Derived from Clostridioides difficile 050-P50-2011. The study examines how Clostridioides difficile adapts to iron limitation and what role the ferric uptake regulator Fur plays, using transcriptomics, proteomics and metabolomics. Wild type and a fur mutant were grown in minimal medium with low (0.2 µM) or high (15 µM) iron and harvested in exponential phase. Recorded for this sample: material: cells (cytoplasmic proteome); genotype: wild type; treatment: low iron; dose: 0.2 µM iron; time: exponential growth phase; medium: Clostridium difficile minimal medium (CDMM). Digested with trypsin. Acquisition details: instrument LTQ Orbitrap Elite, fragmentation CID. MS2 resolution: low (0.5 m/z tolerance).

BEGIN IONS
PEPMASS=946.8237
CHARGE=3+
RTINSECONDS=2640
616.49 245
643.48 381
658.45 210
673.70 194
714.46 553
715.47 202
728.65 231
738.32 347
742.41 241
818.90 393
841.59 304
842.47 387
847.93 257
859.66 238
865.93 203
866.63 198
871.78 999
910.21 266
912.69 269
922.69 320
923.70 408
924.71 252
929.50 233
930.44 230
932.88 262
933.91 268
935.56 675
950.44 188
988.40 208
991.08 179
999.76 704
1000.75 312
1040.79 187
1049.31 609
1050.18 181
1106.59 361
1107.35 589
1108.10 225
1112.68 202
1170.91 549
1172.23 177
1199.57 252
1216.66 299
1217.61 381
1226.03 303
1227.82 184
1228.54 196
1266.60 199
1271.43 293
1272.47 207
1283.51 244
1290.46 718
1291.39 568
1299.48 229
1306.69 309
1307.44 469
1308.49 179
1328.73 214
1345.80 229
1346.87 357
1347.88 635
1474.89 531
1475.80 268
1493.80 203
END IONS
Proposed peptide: ILASNKDVVPNNVEENNEQDKVEIK (99%)
Modifications: none
Chemical formula: C120H200N34O45
Theoretical neutral mass: 2837.4407 Da
Error: +3.0 ppm
Bonds covered: 17 of 24
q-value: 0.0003
Stretches of unproven order: P10-V13, Q19-D20, K21-V22
Ions assigned: y23³⁺ = 871.78 | b23²⁺ = 1290.46 | y17²⁺ = 999.76 | y18²⁺ = 1049.31 | y20²⁺ = 1170.91 | y12 = 1474.89 | y21³⁺ = 818.90 | y19²⁺ = 1106.59 | b24²⁺ = 1346.87 | y12²⁺ or y19³⁺ = 738.32 | y23²⁺ = 1306.69 | b8 = 841.59 | b22²⁺ = 1226.03 | y10 = 1216.66 | y22²⁺ = 1271.43 | y12 M+1 = 1475.80 | y22³⁺ = 847.93 | y10-NH3 = 1199.57 | y5 = 616.49 | b7 = 742.41 | y7 = 859.66 | y11 = 1345.80 | y11-NH3 = 1328.73 | y8 = 988.40 | b14 = 1493.80 | y16²⁺ = 950.44 | y21²⁺ = 1227.82